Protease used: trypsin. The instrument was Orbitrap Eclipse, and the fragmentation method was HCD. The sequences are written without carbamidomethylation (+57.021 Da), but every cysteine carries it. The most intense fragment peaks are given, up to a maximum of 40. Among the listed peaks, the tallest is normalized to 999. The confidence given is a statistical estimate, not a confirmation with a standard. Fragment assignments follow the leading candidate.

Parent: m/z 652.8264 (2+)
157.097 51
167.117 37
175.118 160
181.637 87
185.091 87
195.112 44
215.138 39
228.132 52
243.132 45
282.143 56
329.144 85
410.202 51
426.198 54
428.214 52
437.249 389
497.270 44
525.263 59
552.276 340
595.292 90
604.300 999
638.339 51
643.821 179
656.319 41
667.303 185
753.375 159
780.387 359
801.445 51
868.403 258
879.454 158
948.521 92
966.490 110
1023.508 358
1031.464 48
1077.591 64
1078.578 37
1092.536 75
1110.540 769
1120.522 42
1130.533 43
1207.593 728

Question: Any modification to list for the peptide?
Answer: None to report.

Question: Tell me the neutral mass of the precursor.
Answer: 1303.638 Da, where the mass equals 2 times (m/z − 1.00728).

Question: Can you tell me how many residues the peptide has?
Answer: 12 residues in total.

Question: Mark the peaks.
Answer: 604.300: y_11++; 1110.540: y_10; 1207.593: y_11; 437.249: y_3; 780.387: y_6; 1023.508: y_9; 552.276: y_4; 868.403: b_9; 667.303: y_5; 643.821: prec-H2O++; 175.118: y_1; 753.375: b_8; 879.454: y_7; 966.490: y_8; 595.292: y_11-H2O++; 185.091: internal-PS; 329.144: internal-PSGS; 1092.536: y_10-H2O; 525.263: b_6; 282.143: b_3; 426.198: b_5; 428.214: internal-PSGSV; 157.097: internal-PS-CO; 1031.464: b_10; 195.112: b_2; 497.270: a_6; 1130.533: b_11; 167.117: a_2

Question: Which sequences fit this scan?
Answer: PPSGSVIDDYVR
Match probability: 0.99

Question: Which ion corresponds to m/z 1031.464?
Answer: m/z 1031.464 is labelled b_10, which refers to the first 10 residues (PPSGSVIDDY), charge 1+.

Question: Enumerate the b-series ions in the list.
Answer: b2, b3, b5, b6, b8, b9, b10 and b11.

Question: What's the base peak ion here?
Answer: The ion y_11++ accounts for m/z 604.300: the last 11 residues (PSGSVIDDYVR), charge 2+.

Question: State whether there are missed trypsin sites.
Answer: The peptide contains none.